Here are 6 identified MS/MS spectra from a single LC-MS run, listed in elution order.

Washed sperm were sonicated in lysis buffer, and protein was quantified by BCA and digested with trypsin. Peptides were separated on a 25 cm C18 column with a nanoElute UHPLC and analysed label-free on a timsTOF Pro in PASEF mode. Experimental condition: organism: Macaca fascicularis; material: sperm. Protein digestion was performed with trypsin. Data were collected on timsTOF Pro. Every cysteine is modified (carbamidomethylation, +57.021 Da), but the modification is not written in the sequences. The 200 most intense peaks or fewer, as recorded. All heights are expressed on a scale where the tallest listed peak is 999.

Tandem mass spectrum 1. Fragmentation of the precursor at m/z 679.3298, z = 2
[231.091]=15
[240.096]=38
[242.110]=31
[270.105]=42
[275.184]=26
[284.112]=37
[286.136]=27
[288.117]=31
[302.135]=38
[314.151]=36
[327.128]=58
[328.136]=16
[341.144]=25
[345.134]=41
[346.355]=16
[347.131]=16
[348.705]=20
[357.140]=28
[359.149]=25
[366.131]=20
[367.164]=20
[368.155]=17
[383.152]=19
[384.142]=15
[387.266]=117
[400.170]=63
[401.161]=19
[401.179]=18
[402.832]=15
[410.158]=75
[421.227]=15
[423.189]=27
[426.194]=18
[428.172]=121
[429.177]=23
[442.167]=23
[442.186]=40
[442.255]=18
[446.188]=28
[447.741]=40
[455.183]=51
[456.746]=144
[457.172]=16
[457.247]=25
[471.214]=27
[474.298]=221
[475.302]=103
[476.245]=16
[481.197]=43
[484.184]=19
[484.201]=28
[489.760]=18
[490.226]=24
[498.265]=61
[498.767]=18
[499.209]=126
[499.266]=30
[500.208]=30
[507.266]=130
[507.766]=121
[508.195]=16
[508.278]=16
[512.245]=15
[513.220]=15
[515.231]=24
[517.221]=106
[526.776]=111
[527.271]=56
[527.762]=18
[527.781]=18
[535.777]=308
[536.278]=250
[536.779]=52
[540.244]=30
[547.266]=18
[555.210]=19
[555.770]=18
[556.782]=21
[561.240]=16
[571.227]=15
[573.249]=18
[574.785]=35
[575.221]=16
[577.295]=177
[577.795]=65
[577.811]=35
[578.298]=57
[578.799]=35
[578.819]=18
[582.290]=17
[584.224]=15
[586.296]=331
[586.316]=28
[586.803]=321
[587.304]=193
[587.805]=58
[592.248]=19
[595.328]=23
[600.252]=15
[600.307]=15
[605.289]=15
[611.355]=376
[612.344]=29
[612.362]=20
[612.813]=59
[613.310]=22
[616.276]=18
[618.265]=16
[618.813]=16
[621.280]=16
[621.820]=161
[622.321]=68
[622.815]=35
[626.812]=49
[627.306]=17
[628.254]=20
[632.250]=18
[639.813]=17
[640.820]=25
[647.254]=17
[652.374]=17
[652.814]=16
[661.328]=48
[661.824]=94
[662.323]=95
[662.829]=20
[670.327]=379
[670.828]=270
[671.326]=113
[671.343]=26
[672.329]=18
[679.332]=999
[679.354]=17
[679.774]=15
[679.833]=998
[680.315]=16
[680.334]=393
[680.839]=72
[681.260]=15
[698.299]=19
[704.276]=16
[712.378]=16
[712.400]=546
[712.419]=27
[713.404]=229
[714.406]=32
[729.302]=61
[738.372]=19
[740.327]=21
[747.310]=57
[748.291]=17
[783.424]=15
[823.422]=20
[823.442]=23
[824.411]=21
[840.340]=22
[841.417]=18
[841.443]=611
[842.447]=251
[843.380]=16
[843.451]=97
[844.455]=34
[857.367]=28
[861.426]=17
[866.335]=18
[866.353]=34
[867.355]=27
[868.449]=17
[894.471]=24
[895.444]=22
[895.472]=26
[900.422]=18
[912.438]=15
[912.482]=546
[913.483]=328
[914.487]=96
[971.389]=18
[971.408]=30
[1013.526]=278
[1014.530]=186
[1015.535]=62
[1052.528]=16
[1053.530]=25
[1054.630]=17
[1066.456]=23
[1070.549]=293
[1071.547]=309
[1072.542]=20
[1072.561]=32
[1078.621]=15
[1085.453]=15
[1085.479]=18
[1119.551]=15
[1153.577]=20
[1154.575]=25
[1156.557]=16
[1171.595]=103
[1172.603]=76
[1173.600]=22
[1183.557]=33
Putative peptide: DATGTAETHSLVR
Conf.: 99%
Elemental formula: C55H92N18O22
Share of listed intensity explained: 81%
Measured neutral mass: 1356.645 Da
Order taken from the database: L11-V12
Labelled peaks:
| m/z | ion |
|---|---|
| 270.105 | b3-H2O |
| 288.117 | b3 |
| 327.128 | b4-H2O |
| 345.134 | b4 |
| 368.155 | internal ETH |
| 387.266 | y3 |
| 421.227 | y7²⁺ |
| 428.172 | b5-H2O |
| 429.177 | b5-H2O iso1 |
| 446.188 | b5 |
| 447.741 | y8-H2O²⁺ |
| 455.183 | internal ETHS |
| 456.746 | y8²⁺ |
| 457.247 | y8²⁺ iso1 |
| 474.298 | y4 |
| 475.302 | y4 iso1 |
| 498.265 | y9-H2O²⁺ |
| 498.767 | y9-H2O²⁺ iso1 |
| 499.209 | b6-H2O |
| 500.208 | b6-H2O iso1 |
| 507.266 | y9²⁺ |
| 507.766 | y9²⁺ iso1 |
| 517.221 | b6 |
| 526.776 | y10-H2O²⁺ |
| 535.777 | y10²⁺ |
| 536.278 | y10²⁺ iso1 |
| 536.779 | y10²⁺ iso2 |
| 577.295 | y11-H2O²⁺ |
| 577.795 | y11-H2O²⁺ iso1 |
| 578.298 | y11-H2O²⁺ iso2 |
| 578.799 | y11-H2O²⁺ iso3 |
| 586.296 | y11²⁺ |
| 586.803 | y11²⁺ iso1 |
| 587.304 | y11²⁺ iso2 |
| 587.805 | y11²⁺ iso3 |
| 611.355 | y5 |
| 612.362 | y5 iso1 |
| 612.813 | y12-H2O²⁺ |
| 613.310 | y12-H2O²⁺ iso1 |
| 621.820 | y12²⁺ |
| 622.321 | y12²⁺ iso1 |
| 628.254 | b7-H2O |
| 670.327 | precursor-H2O²⁺ |
| 670.828 | precursor-H2O²⁺ iso1 |
| 671.326 | precursor-H2O²⁺ iso2 |
| 679.332 | precursor²⁺ |
| 679.833 | precursor²⁺ iso1 |
| 680.334 | precursor²⁺ iso2 |
| 680.839 | precursor²⁺ iso3 |
| 712.400 | y6 |
| 713.404 | y6 iso1 |
| 714.406 | y6 iso2 |
| 729.302 | b8-H2O |
| 747.310 | b8 |
| 823.442 | y7-H2O |
| 824.411 | y7-NH3 |
| 841.443 | y7 |
| 842.447 | y7 iso1 |
| 843.451 | y7 iso2 |
| 844.455 | y7 iso3 |
| 866.353 | b9-H2O |
| 867.355 | b9-H2O iso1 |
| 894.471 | y8-H2O |
| 895.472 | y8-NH3 |
| 912.482 | y8 |
| 913.483 | y8 iso1 |
| 914.487 | y8 iso2 |
| 971.408 | b10 |
| 1013.526 | y9 |
| 1014.530 | y9 iso1 |
| 1015.535 | y9 iso2 |
| 1052.528 | y10-H2O |
| 1053.530 | y10-NH3 |
| 1066.456 | b11-H2O |
| 1070.549 | y10 |
| 1071.547 | y10 iso1 |
| 1072.542 | y10 iso2 |
| 1153.577 | y11-H2O |
| 1154.575 | y11-NH3 |
| 1171.595 | y11 |
| 1172.603 | y11 iso1 |
| 1173.600 | y11 iso2 |
| 1183.557 | b12 |

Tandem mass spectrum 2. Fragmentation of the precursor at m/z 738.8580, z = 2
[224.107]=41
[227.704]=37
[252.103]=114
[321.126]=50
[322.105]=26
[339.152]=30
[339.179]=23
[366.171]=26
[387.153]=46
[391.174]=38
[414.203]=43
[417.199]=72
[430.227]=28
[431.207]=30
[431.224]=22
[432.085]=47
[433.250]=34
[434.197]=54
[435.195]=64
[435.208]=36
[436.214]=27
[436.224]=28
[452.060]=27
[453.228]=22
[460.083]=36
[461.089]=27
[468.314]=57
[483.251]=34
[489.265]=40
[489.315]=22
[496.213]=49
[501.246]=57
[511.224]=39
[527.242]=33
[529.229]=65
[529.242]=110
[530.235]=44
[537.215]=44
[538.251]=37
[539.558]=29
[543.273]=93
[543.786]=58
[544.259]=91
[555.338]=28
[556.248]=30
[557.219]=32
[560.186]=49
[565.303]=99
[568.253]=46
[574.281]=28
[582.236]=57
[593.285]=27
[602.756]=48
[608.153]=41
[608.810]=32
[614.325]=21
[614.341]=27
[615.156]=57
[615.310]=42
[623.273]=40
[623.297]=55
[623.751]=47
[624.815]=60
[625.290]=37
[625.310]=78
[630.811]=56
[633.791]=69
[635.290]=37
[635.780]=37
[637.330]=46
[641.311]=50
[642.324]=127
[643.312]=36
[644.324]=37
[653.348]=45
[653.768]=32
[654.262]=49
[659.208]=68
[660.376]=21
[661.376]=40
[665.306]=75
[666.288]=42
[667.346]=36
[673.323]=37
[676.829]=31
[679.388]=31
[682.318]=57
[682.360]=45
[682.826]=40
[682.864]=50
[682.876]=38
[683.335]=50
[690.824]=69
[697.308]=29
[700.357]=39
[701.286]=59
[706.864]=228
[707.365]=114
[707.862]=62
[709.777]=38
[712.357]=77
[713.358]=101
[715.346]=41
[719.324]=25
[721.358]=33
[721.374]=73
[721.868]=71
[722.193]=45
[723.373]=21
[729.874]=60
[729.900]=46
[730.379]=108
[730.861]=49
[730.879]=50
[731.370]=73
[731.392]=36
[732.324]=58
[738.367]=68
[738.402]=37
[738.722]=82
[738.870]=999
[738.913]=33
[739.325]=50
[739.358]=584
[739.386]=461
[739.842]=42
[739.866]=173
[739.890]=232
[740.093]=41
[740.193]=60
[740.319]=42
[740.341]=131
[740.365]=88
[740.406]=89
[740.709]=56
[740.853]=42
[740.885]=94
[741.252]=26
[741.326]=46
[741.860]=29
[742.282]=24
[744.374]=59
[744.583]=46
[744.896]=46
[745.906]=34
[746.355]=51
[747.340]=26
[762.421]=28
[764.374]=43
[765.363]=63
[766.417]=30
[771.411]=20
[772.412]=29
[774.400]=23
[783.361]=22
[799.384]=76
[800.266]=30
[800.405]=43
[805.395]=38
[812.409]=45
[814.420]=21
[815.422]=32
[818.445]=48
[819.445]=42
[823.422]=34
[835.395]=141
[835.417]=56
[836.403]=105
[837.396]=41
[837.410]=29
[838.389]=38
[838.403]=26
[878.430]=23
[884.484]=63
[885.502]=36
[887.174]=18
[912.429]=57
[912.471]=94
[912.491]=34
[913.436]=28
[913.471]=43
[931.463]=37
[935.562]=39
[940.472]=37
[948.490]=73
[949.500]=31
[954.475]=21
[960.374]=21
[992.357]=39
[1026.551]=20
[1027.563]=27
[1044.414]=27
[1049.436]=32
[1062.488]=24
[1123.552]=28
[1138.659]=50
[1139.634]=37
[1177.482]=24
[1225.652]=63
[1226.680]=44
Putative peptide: LDYHIAVQNM(+15.99)TR
Conf.: 99%
Elemental formula: C63H101N19O20S
Share of listed intensity explained: 22%
Measured neutral mass: 1475.701 Da
Order taken from the database: N9-R12
Labelled peaks:
| m/z | ion |
|---|---|
| 501.246 | a4 |
| 511.224 | b4-H2O |
| 529.242 | b4 |
| 543.273 | y9²⁺ |
| 624.815 | y10²⁺ |
| 642.324 | b5 |
| 665.306 | y5 |
| 673.323 | y11-H2O²⁺ |
| 682.318 | y11²⁺ |
| 706.864 | precursor-CH4SO²⁺ |
| 707.365 | precursor-CH4SO²⁺ iso1 |
| 707.862 | precursor-CH4SO²⁺ iso2 |
| 713.358 | b6 |
| 729.874 | precursor-H2O²⁺ |
| 738.870 | precursor²⁺ |
| 746.355 | y6-H2O |
| 747.340 | y6-NH3 |
| 764.374 | y6 |
| 771.411 | y7-CH4SO |
| 835.417 | y7 |
| 912.491 | a8 |
| 931.463 | y8-NH3 |
| 940.472 | b8 |
| 948.490 | y8 |
| 949.500 | y8 iso1 |

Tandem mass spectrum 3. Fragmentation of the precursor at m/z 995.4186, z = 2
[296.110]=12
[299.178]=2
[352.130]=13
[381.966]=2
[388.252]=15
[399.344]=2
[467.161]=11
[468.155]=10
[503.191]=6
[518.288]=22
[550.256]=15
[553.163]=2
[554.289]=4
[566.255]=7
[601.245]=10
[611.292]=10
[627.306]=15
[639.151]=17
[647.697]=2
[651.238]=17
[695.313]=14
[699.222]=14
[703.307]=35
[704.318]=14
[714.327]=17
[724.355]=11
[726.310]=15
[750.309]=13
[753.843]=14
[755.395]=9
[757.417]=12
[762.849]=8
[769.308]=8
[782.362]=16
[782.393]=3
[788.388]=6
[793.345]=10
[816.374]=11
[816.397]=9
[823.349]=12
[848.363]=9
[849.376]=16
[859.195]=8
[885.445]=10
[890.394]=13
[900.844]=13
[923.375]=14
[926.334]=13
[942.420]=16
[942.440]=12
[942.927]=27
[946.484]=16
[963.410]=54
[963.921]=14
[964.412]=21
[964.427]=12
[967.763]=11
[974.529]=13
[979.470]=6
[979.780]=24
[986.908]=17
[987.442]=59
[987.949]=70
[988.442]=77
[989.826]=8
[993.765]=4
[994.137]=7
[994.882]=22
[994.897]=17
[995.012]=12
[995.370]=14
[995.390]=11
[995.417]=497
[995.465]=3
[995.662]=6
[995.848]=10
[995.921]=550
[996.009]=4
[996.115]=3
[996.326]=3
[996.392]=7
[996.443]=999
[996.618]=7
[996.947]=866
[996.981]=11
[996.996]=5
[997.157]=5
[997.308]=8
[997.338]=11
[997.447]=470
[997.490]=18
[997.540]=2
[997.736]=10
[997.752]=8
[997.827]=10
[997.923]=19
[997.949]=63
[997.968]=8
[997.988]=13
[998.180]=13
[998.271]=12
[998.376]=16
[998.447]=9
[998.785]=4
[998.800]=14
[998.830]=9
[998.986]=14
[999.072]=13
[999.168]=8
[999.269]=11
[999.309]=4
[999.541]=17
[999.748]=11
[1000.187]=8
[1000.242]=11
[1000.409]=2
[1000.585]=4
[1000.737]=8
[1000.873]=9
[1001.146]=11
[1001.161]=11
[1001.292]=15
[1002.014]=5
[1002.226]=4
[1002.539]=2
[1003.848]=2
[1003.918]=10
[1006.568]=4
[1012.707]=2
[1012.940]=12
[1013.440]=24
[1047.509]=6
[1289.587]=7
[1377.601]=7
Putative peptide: FM(+15.99)GDPSYEYEHTELQK
Conf.: 90%
Elemental formula: C88H124N20O31S
Share of listed intensity explained: 12%
Measured neutral mass: 1988.823 Da
Order taken from the database: F1-M2, P5-S6, Y7-E8, Y9-E10, H11-E13, L14-K16
Labelled peaks:
| m/z | ion |
|---|---|
| 352.130 | b3 |
| 388.252 | y3 |
| 467.161 | b4 |
| 651.238 | b6 |
| 753.843 | y12-NH3²⁺ |
| 755.395 | y6 |
| 848.363 | y14²⁺ |
| 986.908 | precursor-NH3²⁺ |
| 995.417 | precursor²⁺ |
| 1047.509 | y8 |

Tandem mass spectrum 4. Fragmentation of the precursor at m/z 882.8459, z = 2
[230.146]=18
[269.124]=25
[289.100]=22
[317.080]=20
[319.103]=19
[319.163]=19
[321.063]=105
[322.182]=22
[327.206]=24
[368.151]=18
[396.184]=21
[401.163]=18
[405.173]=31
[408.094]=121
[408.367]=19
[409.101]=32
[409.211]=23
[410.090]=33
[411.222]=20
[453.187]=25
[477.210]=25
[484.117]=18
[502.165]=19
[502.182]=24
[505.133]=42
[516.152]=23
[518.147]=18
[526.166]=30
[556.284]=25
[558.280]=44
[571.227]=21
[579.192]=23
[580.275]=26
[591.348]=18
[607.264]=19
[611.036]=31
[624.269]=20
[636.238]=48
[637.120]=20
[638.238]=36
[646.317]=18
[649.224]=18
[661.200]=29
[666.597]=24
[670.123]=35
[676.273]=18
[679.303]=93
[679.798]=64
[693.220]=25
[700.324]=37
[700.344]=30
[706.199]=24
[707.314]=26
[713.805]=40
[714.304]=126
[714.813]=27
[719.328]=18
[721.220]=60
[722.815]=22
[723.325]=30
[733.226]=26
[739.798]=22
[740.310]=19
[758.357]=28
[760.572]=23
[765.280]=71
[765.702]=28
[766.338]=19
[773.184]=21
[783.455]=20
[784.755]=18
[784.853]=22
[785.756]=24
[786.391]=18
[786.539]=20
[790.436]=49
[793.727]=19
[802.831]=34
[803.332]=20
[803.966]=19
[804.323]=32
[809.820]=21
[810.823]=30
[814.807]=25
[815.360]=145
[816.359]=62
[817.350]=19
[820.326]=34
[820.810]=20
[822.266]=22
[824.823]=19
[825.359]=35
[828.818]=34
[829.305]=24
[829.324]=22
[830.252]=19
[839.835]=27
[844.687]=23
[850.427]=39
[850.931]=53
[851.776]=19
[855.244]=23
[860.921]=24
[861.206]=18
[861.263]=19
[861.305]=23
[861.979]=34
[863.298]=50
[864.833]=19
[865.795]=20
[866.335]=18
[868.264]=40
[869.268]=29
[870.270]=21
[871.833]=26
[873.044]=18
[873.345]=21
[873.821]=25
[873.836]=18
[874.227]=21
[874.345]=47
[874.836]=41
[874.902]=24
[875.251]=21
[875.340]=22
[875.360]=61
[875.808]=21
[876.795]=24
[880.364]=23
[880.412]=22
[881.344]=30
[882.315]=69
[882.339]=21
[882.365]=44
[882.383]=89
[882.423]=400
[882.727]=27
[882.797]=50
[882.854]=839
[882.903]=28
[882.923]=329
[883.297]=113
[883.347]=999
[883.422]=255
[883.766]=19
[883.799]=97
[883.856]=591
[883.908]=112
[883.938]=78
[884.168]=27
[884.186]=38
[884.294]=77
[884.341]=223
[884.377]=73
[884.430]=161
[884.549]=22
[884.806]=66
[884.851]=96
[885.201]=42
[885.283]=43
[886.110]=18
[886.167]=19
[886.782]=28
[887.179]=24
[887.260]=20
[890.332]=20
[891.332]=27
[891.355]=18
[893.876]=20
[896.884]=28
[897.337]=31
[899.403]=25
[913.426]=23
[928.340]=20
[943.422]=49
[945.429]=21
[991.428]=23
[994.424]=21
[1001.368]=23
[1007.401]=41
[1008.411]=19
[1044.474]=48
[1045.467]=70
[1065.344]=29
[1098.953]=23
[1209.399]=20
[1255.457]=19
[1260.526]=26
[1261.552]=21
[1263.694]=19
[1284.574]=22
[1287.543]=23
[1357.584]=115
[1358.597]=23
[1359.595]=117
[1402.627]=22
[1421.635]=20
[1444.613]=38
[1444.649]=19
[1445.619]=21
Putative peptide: CCSPSETQDGSFSFR
Conf.: 99%
Elemental formula: C71H105N21O28S2
Share of listed intensity explained: 14%
Measured neutral mass: 1763.677 Da
Order taken from the database: S5-E6, G10-S11, F14-R15
Labelled peaks:
| m/z | ion |
|---|---|
| 321.063 | b2 |
| 322.182 | y2 |
| 401.163 | internal SPSE |
| 408.094 | b3 |
| 409.101 | b3 iso1 |
| 409.211 | y3 |
| 556.284 | y4 |
| 679.303 | y12²⁺ |
| 700.344 | y6 |
| 713.805 | y13-H2O²⁺ |
| 714.304 | y13-NH3²⁺ |
| 721.220 | b6 |
| 722.815 | y13²⁺ |
| 802.831 | y14²⁺ |
| 803.332 | y14²⁺ iso1 |
| 815.360 | y7 |
| 816.359 | y7 iso1 |
| 822.266 | b7 |
| 873.836 | precursor-H2O²⁺ |
| 874.345 | precursor-NH3²⁺ |
| 943.422 | y8 |
| 1044.474 | y9 |
| 1065.344 | b9 |
| 1209.399 | b11 |
| 1260.526 | y11 |
| 1357.584 | y12 |
| 1358.597 | y12 iso1 |
| 1444.613 | y13 |
| 1445.619 | y13 iso1 |

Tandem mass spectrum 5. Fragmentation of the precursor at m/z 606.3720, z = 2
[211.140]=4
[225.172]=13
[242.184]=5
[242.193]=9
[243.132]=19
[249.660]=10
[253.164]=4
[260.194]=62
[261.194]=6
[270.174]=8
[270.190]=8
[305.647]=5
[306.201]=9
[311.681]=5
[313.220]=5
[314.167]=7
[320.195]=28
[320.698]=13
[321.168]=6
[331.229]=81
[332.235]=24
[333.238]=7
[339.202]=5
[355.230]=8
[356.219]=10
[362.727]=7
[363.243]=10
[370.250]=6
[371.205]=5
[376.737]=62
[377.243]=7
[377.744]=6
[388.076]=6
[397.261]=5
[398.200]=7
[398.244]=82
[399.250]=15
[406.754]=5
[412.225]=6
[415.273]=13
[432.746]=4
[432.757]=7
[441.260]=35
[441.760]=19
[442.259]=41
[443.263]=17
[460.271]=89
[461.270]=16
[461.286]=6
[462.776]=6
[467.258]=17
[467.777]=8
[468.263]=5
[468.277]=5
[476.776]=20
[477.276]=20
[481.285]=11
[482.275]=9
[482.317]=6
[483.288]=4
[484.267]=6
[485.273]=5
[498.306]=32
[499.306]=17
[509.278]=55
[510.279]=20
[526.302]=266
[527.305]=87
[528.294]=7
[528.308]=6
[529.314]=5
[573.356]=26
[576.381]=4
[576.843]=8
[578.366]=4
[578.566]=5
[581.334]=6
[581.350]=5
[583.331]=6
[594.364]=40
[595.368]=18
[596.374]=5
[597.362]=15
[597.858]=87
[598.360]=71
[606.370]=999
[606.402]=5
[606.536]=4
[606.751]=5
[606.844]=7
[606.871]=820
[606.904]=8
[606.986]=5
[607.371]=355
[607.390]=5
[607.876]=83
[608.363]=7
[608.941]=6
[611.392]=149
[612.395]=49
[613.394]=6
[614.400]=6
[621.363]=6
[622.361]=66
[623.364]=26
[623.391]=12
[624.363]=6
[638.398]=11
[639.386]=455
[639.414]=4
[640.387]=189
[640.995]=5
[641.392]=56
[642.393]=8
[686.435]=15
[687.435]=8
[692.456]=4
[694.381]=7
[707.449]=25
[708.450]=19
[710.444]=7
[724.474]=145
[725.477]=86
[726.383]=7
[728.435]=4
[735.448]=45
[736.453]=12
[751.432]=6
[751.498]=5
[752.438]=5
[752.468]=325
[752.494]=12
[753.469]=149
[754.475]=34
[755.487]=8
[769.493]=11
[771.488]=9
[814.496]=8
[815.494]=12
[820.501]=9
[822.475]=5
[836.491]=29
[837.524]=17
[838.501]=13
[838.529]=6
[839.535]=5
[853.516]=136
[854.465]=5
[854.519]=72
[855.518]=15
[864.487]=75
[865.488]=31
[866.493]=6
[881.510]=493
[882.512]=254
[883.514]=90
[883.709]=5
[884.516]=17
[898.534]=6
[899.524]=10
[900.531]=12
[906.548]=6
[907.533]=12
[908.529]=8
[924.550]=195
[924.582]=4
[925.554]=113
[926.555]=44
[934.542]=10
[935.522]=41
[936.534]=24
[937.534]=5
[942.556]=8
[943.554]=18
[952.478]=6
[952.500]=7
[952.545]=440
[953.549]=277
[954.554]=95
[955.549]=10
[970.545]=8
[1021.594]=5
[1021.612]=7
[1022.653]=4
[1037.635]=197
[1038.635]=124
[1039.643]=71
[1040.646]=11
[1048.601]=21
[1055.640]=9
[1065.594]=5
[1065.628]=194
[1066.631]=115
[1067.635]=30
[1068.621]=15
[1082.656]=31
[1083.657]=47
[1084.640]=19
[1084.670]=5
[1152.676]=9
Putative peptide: RLQQLIEALK
Conf.: 99%
Elemental formula: C54H98N16O15
Share of listed intensity explained: 77%
Measured neutral mass: 1210.729 Da
Order taken from the database: none
Labelled peaks:
| m/z | ion |
|---|---|
| 242.184 | y2-H2O |
| 242.193 | a2 |
| 243.132 | internal IE |
| 253.164 | b2-NH3 |
| 260.194 | y2 |
| 270.190 | b2 |
| 311.681 | b5-NH3²⁺ |
| 313.220 | y3-H2O |
| 314.167 | internal IEA |
| 320.195 | b5²⁺ |
| 320.698 | b5²⁺ iso1 |
| 331.229 | y3 |
| 332.235 | y3 iso1 |
| 333.238 | y3 iso2 |
| 355.230 | internal QLI |
| 370.250 | a3 |
| 376.737 | b6²⁺ |
| 398.244 | b3 |
| 399.250 | b3 iso1 |
| 432.746 | b7-NH3²⁺ |
| 441.260 | b7²⁺ |
| 441.760 | b7²⁺ iso1 |
| 442.259 | y4-H2O |
| 443.263 | y4-H2O iso1 |
| 460.271 | y4 |
| 462.776 | y8-H2O²⁺ |
| 467.777 | b8-H2O²⁺ |
| 468.277 | b8-H2O²⁺ iso1 |
| 476.776 | b8²⁺ |
| 477.276 | b8²⁺ iso1 |
| 483.288 | internal LQQL |
| 484.267 | internal QLIE |
| 498.306 | a4 |
| 499.306 | a4 iso1 |
| 509.278 | b4-NH3 |
| 510.279 | b4-NH3 iso1 |
| 526.302 | b4 |
| 527.305 | b4 iso1 |
| 528.308 | b4 iso2 |
| 573.356 | y5 |
| 597.362 | precursor-H2O²⁺ |
| 597.858 | precursor-NH3²⁺ |
| 598.360 | precursor-NH3²⁺ iso1 |
| 606.370 | precursor²⁺ |
| 611.392 | a5 |
| 612.395 | a5 iso1 |
| 613.394 | a5 iso2 |
| 622.361 | b5-NH3 |
| 623.364 | b5-NH3 iso1 |
| 624.363 | b5-NH3 iso2 |
| 639.386 | b5 |
| 640.387 | b5 iso1 |
| 641.392 | b5 iso2 |
| 642.393 | b5 iso3 |
| 686.435 | y6 |
| 687.435 | y6 iso1 |
| 724.474 | a6 |
| 725.477 | a6 iso1 |
| 735.448 | b6-NH3 |
| 736.453 | b6-NH3 iso1 |
| 752.468 | b6 |
| 753.469 | b6 iso1 |
| 754.475 | b6 iso2 |
| 814.496 | y7 |
| 853.516 | a7 |
| 854.519 | a7 iso1 |
| 855.518 | a7 iso2 |
| 864.487 | b7-NH3 |
| 865.488 | b7-NH3 iso1 |
| 866.493 | b7-NH3 iso2 |
| 881.510 | b7 |
| 882.512 | b7 iso1 |
| 883.514 | b7 iso2 |
| 884.516 | b7 iso3 |
| 924.550 | y8-H2O |
| 925.554 | y8-H2O iso1 |
| 926.555 | y8-H2O iso2 |
| 934.542 | b8-H2O |
| 935.522 | b8-NH3 |
| 942.556 | y8 |
| 952.545 | b8 |
| 953.549 | b8 iso1 |
| 954.554 | b8 iso2 |
| 955.549 | b8 iso3 |
| 1037.635 | y9-H2O |
| 1038.635 | y9-H2O iso1 |
| 1039.643 | y9-H2O iso2 |
| 1040.646 | y9-H2O iso3 |
| 1048.601 | b9-NH3 |
| 1055.640 | y9 |
| 1065.628 | b9 |
| 1066.631 | b9 iso1 |
| 1067.635 | b9 iso2 |

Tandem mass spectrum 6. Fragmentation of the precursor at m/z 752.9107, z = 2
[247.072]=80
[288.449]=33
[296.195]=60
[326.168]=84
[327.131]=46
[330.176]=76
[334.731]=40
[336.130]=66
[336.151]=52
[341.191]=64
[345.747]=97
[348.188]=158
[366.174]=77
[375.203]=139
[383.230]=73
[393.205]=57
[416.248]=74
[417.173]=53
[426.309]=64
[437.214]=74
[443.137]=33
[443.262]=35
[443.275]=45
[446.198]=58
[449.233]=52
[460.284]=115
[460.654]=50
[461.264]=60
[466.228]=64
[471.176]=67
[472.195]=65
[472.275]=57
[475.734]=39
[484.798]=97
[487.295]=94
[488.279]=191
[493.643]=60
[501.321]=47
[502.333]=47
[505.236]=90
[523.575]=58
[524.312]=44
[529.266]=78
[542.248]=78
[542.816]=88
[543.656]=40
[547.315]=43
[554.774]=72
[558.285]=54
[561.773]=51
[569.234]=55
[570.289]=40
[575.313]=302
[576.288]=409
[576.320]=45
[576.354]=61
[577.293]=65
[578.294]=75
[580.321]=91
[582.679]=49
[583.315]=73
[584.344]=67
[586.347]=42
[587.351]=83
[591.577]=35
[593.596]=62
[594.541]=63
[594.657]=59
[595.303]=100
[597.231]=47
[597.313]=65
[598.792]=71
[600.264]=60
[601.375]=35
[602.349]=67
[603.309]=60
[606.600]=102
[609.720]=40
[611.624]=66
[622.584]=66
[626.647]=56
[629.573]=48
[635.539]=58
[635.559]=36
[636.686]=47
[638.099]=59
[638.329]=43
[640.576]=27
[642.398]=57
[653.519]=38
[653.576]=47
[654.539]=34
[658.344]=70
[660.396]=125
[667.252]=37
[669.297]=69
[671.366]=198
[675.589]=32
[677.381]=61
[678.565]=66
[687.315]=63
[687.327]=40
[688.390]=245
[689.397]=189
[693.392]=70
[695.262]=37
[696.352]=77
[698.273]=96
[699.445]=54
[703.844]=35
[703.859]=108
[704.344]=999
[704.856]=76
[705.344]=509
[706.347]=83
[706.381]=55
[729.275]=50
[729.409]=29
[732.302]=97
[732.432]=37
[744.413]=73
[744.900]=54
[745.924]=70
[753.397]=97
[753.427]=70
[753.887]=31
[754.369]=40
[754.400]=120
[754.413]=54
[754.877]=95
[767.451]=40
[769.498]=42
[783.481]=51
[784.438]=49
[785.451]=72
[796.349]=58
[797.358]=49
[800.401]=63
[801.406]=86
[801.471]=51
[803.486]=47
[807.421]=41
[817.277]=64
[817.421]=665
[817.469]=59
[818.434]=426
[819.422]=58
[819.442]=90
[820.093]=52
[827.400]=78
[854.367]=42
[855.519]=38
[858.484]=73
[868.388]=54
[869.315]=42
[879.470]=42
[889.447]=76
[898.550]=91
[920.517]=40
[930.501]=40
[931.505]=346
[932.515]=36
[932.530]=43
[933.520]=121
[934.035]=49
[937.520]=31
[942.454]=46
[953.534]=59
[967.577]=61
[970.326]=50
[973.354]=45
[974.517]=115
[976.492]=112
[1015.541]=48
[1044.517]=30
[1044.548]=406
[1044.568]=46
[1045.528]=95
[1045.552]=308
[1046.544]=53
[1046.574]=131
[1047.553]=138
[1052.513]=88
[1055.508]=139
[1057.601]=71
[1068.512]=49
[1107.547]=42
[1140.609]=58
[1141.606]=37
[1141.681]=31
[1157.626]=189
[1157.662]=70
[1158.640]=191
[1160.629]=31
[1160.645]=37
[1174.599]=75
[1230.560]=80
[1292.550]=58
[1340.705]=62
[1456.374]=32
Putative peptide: SIFINLLQQICR
Conf.: 99%
Elemental formula: C67H113N19O18S
Share of listed intensity explained: 34%
Measured neutral mass: 1503.807 Da
Order taken from the database: S1-F3, I10-R12
Labelled peaks:
| m/z | ion |
|---|---|
| 330.176 | b3-H2O |
| 348.188 | b3 |
| 443.262 | b4-H2O |
| 461.264 | b4 |
| 488.279 | internal IFIN |
| 547.315 | a5 |
| 558.285 | b5-NH3 |
| 575.313 | b5 |
| 576.288 | y4 |
| 576.320 | b5 iso1 |
| 577.293 | y4 iso1 |
| 671.366 | b6-NH3 |
| 687.315 | y5-NH3 |
| 688.390 | b6 |
| 689.397 | b6 iso1 |
| 704.344 | y5 |
| 705.344 | y5 iso1 |
| 706.347 | y5 iso2 |
| 744.413 | precursor-NH3²⁺ |
| 783.481 | b7-H2O |
| 784.438 | b7-NH3 |
| 800.401 | y6-NH3 |
| 801.471 | b7 |
| 817.421 | y6 |
| 930.501 | y7 |
| 1044.548 | y8 |
| 1045.552 | y8 iso1 |
| 1057.601 | b9 |
| 1140.609 | y9-NH3 |
| 1141.606 | y9-NH3 iso1 |
| 1157.626 | y9 |